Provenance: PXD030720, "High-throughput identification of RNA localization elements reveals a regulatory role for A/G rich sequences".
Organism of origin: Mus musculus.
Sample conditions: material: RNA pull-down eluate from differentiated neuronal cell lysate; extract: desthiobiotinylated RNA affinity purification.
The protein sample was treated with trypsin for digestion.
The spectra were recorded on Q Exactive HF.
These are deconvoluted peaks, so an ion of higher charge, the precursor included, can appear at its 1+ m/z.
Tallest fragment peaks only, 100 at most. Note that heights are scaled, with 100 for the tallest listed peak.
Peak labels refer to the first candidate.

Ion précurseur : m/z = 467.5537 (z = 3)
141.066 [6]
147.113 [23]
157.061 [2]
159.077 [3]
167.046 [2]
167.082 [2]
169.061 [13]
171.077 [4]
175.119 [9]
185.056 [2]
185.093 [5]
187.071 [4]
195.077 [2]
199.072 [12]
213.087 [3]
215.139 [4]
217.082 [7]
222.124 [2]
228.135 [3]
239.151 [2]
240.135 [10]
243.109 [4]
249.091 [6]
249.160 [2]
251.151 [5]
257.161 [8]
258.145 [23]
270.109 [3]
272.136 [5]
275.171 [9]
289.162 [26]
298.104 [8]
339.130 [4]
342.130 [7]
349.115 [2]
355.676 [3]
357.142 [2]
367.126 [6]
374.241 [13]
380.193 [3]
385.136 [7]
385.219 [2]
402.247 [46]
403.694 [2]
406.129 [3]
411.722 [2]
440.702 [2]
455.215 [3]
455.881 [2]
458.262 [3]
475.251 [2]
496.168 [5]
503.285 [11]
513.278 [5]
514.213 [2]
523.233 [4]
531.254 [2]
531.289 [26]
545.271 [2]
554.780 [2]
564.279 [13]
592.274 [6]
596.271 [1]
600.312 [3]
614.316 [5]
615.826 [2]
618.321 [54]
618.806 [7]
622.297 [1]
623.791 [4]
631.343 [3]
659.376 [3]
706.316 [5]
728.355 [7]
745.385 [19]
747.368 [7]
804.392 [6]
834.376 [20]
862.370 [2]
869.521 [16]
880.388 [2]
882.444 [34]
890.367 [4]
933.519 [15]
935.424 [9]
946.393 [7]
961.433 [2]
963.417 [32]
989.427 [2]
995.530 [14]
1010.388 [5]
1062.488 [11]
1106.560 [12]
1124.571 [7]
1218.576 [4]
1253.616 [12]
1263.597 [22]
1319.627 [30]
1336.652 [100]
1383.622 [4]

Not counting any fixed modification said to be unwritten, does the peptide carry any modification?
Modified: yes (oxidation on M1).

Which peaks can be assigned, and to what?
147.113  y_1 +K
275.171  y_2 +Q
374.241  y_3 +V
503.285  y_4 +E
631.343  y_5 +Q
745.385  y_6 +N
882.444  y_7 +H
995.530  y_8 +L
1124.571  y_9 +E
1253.616  y_10 +E
406.129  b_3 +M[+15.9949]EE
514.213  b_8 2+
257.161  y_2-H2O
258.145  y_2-NH3
614.316  y_5-NH3
728.355  y_6-NH3
1106.560  y_9-H2O
213.087  b_2-CH4SO
342.130  b_3-CH4SO
455.215  b_4-CH4SO
592.274  b_5-CH4SO
706.316  b_6-CH4SO
834.376  b_7-CH4SO
963.417  b_8-CH4SO
1010.388  b_8-NH3
1062.488  b_9-CH4SO
249.091  a_2
380.193  internal ELH

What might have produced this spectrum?
M[+15.9949]EELHNQEVQK
Certainty: confident, 99%
Other candidates: none

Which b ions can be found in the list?
b3 and b8.